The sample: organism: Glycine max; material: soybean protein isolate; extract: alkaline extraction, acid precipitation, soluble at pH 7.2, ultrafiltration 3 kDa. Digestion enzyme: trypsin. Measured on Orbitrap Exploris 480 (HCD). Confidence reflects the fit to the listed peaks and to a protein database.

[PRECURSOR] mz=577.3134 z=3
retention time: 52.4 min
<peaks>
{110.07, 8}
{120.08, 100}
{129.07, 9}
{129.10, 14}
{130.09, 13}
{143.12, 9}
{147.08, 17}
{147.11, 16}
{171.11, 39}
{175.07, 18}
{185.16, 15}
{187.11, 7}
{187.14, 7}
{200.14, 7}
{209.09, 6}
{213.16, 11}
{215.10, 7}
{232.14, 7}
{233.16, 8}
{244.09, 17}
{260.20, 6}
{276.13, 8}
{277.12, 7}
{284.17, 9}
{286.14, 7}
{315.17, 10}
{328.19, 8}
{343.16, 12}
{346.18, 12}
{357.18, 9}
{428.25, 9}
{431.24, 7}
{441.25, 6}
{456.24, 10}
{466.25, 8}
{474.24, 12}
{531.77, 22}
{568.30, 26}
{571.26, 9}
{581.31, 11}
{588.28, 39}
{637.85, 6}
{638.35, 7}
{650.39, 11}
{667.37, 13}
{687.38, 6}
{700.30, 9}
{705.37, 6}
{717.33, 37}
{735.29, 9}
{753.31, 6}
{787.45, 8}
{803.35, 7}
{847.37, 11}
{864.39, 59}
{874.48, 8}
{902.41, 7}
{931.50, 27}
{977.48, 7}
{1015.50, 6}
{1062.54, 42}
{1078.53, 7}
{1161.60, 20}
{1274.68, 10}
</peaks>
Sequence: LGADVLVMGSHGYGLIK, firm
Modified residues: none
Chemical formula: C78H128N20O22S
Intensity explained: 41%
Bond coverage: 12 of 16
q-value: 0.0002
Neutral mass: 1728.918 Da
Residues the ladder does not order: L1-G2, A3-D4, G12-G14
Assignments:
110.07,imm(H)
129.10,y1-H2O
130.09,y1-NH3
143.12,a2
147.11,y1
171.11,b2
187.14,y3²⁺
244.09,int GAD
260.20,y2
286.14,int ADV
328.19,int DVL
343.16,int GADV
357.18,b4
428.25,a5
456.24,b5
466.25,y9²⁺
531.77,y10²⁺
581.31,y11²⁺
637.85,y12²⁺
638.35,y12²⁺ M+1
650.39,y6
687.38,y13²⁺
787.45,y7
874.48,y8
931.50,y9
1062.54,y10
1161.60,y11
1274.68,y12